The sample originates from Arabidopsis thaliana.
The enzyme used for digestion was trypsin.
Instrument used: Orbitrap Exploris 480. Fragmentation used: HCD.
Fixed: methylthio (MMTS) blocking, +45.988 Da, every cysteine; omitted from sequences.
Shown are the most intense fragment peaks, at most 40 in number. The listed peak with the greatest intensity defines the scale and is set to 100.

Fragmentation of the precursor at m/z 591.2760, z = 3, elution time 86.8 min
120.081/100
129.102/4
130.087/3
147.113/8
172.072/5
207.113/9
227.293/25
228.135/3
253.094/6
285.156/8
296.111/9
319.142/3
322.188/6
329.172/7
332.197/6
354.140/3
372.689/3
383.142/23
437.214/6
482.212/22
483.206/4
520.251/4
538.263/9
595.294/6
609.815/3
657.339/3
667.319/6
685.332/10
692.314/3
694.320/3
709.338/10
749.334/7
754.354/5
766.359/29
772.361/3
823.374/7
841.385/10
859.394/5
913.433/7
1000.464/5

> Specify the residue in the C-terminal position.
Lysine (K)

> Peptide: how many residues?
Its length is 16 residues.

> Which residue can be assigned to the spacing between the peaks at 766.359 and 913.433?
The residue matching the gap of 147.074 is phenylalanine (F), residue mass 147.068.

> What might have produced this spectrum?
ALHDTFSSFGNIVSCK
How sure: secure

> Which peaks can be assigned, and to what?
120.081 = F immonium, 129.102 = y1-H2O, 130.087 = y1-NH3, 147.113 = y1, 172.072 = int(GN), 228.135 = int(NI), 253.094 = int(HD), 285.156 = int(GNI), 296.111 = y2, 319.142 = int(FGN), 322.188 = b3, 354.140 = int(HDT), 383.142 = y3, 437.214 = b4, 482.212 = y4, 520.251 = b5-H2O, 538.263 = b5, 595.294 = y5, 657.339 = a6, 667.319 = b6-H2O, 685.332 = b6, 692.314 = y6-NH3, 709.338 = y6, 749.334 = y7-NH3, 754.354 = b7-H2O, 766.359 = y7, 772.361 = b7, 841.385 = b8-H2O, 859.394 = b8, 913.433 = y8, 1000.464 = y9

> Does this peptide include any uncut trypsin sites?
Missed sites: 0.

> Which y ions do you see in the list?
y1, y2, y3, y4, y5, y6, y7, y8 and y9.